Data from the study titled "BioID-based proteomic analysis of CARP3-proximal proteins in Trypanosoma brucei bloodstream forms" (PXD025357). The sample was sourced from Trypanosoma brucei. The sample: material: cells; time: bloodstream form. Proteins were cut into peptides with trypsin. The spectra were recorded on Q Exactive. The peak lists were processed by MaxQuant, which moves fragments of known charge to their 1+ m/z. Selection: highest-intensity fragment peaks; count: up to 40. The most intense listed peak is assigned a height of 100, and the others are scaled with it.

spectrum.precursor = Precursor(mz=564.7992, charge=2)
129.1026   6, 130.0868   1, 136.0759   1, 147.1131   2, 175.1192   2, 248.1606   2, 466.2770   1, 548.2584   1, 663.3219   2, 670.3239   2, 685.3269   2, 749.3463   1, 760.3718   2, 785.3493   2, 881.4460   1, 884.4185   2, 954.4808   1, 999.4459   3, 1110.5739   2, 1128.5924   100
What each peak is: 175.1192 y1, 466.2770 y4, 548.2584 b6-H2O, 663.3219 b7, 760.3718 b8, 954.4808 b10, 1128.5924 p
Best hit: [Gln->pyro-Glu]-QGGPSRPPPPR
Estimated probability: 90%
Chemical formula: C49H77N17O14
Mass error: +0.2 ppm
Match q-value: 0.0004
Species: Trypanosoma brucei
Measured neutral mass: 1127.584 Da
Residues the ladder does not order: Q1-P7